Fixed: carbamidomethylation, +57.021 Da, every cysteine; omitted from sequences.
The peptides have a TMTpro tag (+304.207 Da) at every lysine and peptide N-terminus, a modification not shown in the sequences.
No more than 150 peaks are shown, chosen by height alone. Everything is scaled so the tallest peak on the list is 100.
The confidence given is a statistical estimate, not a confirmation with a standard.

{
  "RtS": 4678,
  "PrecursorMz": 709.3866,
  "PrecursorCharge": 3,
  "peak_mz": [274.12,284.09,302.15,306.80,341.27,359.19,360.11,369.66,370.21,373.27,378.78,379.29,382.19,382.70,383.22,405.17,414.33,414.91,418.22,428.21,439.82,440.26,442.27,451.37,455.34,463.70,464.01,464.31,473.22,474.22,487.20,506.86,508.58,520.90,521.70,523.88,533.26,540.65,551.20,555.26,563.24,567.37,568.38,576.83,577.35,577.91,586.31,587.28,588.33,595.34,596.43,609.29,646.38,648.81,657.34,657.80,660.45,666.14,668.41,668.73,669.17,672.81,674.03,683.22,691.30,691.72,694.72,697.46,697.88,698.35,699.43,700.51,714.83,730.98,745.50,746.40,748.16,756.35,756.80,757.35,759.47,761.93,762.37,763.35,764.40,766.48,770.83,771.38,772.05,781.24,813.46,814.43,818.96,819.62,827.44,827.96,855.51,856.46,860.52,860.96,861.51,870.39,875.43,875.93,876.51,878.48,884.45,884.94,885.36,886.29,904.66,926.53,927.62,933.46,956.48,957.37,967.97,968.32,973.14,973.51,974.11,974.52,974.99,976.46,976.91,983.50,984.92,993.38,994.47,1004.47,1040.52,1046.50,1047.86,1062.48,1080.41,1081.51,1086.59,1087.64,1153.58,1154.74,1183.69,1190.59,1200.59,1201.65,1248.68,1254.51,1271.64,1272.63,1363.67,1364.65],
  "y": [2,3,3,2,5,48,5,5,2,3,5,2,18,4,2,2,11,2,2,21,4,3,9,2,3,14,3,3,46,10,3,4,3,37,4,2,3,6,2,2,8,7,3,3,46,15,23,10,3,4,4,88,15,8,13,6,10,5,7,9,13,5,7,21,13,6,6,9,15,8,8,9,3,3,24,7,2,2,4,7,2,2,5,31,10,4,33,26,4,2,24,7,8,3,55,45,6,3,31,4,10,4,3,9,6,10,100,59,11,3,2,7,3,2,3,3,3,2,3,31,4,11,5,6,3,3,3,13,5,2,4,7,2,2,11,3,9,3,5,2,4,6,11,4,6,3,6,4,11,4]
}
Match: HIGSGVANLCNLLNPSR
Match confidence: firm
Alternative assignments: nothing close
Formula: C84[13C]7H153N27[15N]2O27S
Calculated monoisotopic mass: 2125.1387 Da
Intensity explained: 41%
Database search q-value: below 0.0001
Observed mass: 2125.138 Da
Order not fixed by the main ion series: G3-G5, N11-L12, P15-R17
Matched peaks:
359.19  y3
360.11  y3 isotope
414.33  a1
428.21  b6 2+
442.27  b1
463.70  b7 2+
473.22  y4
474.22  y4 isotope
487.20  y8 2+
520.90  b8 2+
555.26  b2
577.35  b9 2+
586.31  y5
587.28  y5 isotope
657.34  b10 2+
756.35  b5
770.83  b12 2+
813.46  y7
814.43  y7 isotope
827.44  b13 2+
855.51  b6
856.46  b6 isotope
875.93  b14-NH3 2+ or b14-H2O 2+
884.45  b14 2+
926.53  b7
927.62  b7 isotope
973.51  y8
1040.52  b8
1086.59  y9
1087.64  y9 isotope
1153.58  b9
1154.74  b9 isotope
1200.59  y10
1201.65  y10 isotope
1271.64  y11
1272.63  y11 isotope

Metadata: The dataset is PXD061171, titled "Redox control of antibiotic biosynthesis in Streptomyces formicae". Sample from Streptomyces formicae. Conditions of this sample: material: whole-cell biomass; medium: SFM agar; time: 5 days growth. Digested with trypsin. Mass spectrometer: Orbitrap Eclipse. Fragmentation method: CID. Expect fragment mass errors of up to 0.5 m/z.